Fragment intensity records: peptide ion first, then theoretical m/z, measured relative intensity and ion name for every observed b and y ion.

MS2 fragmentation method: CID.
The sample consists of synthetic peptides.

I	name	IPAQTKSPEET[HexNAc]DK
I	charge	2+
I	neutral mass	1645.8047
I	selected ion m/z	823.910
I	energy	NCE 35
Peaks
639.382:100 [b6];
718.841:61 [y11 2+];
767.368:58 [y12 2+];
1008.437:54 [y7];
1081.552:52 [b10];
750.857:40 [b12 2+];
921.405:31 [y6];
952.510:31 [b9];
683.323:29 [y10 2+];
363.711:27 [b7 2+];
695.309:27 [y4];
410.240:26 [b4];
511.287:23 [b5];
726.414:20 [b7];
1136.532:17 [y8];
1237.579:13 [y9];
1500.706:11 [b12];
1436.675:8 [y11];
566.267:7 [y3];
1385.679:5 [b11];
693.343:4 [b11 2+];
1365.638:4 [y10];
619.293:3 [y9 2+];
262.140:2 [y2];
282.181:2 [b3];
476.759:2 [b9 2+];
823.467:1 [b8]
$$$$

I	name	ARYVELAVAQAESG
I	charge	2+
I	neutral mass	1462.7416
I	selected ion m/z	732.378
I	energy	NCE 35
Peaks
902.509:100 [b8];
562.247:43 [y6];
651.346:41 [b12 2+];
694.862:37 [b13 2+];
973.547:34 [b9];
803.441:32 [b7];
1101.605:31 [b10];
661.315:24 [y7];
619.320:21 [b5];
586.825:20 [b11 2+];
974.479:18 [y10];
1172.642:13 [b11];
491.210:12 [y5];
696.859:9 [y13 2+];
487.277:8 [b9 2+];
490.277:8 [b4];
363.151:7 [y4];
551.306:7 [b10 2+];
845.436:6 [y9];
451.758:4 [b8 2+];
292.114:2 [y3];
1236.611:2 [y12];
1301.685:2 [b12];
391.209:1 [b3];
1073.547:1 [y11]
$$$$

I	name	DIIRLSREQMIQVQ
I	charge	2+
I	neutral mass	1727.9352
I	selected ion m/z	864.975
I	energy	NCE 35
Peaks
807.461:100 [y13 2+];
742.406:44 [b12 2+];
791.940:33 [b13 2+];
750.919:7 [y12 2+];
1231.646:7 [y10];
498.303:4 [b4];
621.835:4 [b10 2+];
678.377:4 [b11 2+];
1118.562:4 [y9];
556.315:3 [b9 2+];
698.420:3 [b6];
854.521:3 [b7];
983.563:3 [b8];
492.285:2 [b8 2+];
611.388:2 [b5];
694.377:2 [y11 2+];
746.387:2 [y6];
1031.530:2 [y8];
1111.622:1 [b9]
$$$$

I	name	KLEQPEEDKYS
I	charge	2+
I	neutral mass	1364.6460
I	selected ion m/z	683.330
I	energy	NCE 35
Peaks
630.809:100 [b10 2+];
867.373:46 [y7];
1097.547:36 [b9];
854.425:32 [b7];
969.452:31 [b8];
725.383:17 [b6];
499.287:15 [b4];
512.235:14 [y4];
269.113:10 [y2];
371.229:10 [b3];
397.208:10 [y3];
1124.474:10 [y9];
1237.558:10 [y10];
549.277:9 [b9 2+];
641.278:9 [y5];
619.283:5 [y10 2+];
596.340:4 [b5];
995.432:4 [y8];
242.186:3 [b2];
485.230:2 [b8 2+];
498.219:2 [y8 2+];
562.741:2 [y9 2+];
770.320:2 [y6];
427.716:1 [b7 2+];
434.190:1 [y7 2+]
$$$$